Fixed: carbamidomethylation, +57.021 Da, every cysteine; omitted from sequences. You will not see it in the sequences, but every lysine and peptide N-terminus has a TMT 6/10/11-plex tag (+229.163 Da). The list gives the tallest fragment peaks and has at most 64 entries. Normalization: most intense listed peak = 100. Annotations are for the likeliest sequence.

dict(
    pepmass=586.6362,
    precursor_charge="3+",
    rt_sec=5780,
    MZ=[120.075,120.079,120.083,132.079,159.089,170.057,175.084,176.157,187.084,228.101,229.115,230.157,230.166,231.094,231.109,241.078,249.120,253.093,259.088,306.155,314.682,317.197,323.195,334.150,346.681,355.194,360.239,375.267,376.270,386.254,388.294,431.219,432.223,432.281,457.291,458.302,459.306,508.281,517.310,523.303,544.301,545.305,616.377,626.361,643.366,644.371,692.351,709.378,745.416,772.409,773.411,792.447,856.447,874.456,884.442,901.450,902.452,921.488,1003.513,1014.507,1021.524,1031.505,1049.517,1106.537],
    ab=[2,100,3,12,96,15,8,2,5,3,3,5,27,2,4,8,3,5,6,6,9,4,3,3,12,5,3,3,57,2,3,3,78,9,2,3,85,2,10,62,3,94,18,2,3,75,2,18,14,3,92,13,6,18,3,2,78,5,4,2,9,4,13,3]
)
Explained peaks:
376.270	y1
523.303	y2
709.378	y3
355.194	y3++
856.447	y4
317.197	b1
432.223	b2
545.305	b3
644.371	b4
773.411	b5
902.452	b6
1049.517	b7
459.306	y2-CH4SO
692.351	y3-NH3
323.195	y3-CH4SO++
346.681	y3-NH3++
792.447	y4-CH4SO
921.488	y5-CH4SO
626.361	b4-H2O
884.442	b6-H2O
1031.505	b7-H2O
517.310	a3
616.377	a4
745.416	a5
874.456	a6
1021.524	a7
229.115	int DL
231.094	int EE-CO
241.078	int EE-H2O
259.088	int EE
306.155	int FW-CO
334.150	int FW
120.079	imm(F)
159.089	imm(W)
230.166	cleaved tag
Hits:
1. SDLVEEFWM(+15.99)K - 0.99
Modifications: oxidation on M9 | Calculated mass: 1756.9112 Da | Intensity explained: 89% | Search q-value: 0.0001 | Protein's organism: Mus musculus | Residues the ladder does not order: none

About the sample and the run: organism=Mus musculus. Sample details: run type: fraction series; material: striatum; mixed conditions: vehicle + L-dopa and sitagliptin + L-dopa; fraction: fraction 01. Digestion of the proteins employed trypsin. MS/MS on Orbitrap Exploris 240, fragmentation by HCD.